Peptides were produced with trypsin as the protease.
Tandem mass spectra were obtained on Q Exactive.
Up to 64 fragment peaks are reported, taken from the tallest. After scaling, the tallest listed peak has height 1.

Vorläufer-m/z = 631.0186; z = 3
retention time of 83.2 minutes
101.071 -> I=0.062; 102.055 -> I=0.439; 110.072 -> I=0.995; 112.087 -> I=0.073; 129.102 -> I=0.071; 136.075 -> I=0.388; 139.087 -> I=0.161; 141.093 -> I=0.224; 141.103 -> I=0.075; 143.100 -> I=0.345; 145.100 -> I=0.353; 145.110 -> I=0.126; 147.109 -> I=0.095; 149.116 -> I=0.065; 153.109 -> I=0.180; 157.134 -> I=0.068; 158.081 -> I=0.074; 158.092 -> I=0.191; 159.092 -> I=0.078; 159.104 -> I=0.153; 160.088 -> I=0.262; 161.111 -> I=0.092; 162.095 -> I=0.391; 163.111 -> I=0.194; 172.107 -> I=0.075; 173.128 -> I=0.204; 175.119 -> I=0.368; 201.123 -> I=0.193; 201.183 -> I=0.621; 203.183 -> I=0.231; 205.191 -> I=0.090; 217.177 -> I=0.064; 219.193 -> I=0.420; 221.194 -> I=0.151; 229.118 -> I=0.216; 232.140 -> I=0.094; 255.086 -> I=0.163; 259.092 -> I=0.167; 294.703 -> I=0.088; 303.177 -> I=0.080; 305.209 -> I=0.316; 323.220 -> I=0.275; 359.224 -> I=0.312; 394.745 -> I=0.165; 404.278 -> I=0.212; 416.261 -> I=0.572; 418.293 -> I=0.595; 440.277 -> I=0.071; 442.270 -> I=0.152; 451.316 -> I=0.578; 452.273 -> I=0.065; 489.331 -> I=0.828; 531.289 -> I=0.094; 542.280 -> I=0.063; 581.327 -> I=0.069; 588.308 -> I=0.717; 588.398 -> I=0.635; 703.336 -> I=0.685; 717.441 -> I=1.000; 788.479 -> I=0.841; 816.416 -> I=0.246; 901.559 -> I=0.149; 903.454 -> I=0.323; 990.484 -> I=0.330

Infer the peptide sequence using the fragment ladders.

Precursor record: m/z 631.0186 | charge 3+ | neutral mass 1890.034 Da.

Take water plus a proton (19.018) as the start and read the y series from the C-terminus:
y1 175.119: +156.101 = R
y2 232.140: +57.021 = G
y3 303.177: +71.037 = A
y4 416.261: +113.084 = L/I
y5 531.289: +115.028 = D
y6 588.308: +57.019 = G
y7 703.336: +115.028 = D
y8 816.416: +113.080 = L/I
y9 903.454: +87.038 = S
y10 990.484: +87.030 = S
Final y -> MH+: 900.56 = an open gap

Here is the b series, read from the N-terminus and starting from a proton (1.007):
b1 418.293: +417.286 = L/I with the terminal +304.21
b2 489.331: +71.038 = A
b3 588.398: +99.067 = V
b4 717.441: +129.043 = E
b5 788.479: +71.038 = A
b6 901.559: +113.080 = L/I

Matched to [iTRAQ8plex]-LAVEALSSLDGDLAGR, 1890.037 Da calc. These steps cannot tell L from I.

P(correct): 99%
Explained peaks:
| m/z | ion |
|---|---|
| 175.12 | y1 |
| 232.14 | y2 |
| 303.18 | y3 |
| 416.26 | y4 |
| 531.29 | y5 |
| 588.31 | y6 |
| 703.34 | y7 |
| 816.42 | y8 |
| 903.45 | y9 |
| 990.48 | y10 |
| 418.29 | b1 |
| 489.33 | b2 |
| 588.40 | b3 |
| 717.44 | b4 |
| 788.48 | b5 |
| 901.56 | b6 |
| 158.09 | y1-NH3 |
| 173.13 | LS-CO internal |
| 201.12 | LS internal |
| 229.12 | VE internal |
| 102.06 | immonium E |
| 112.09 | immonium R-NH3 |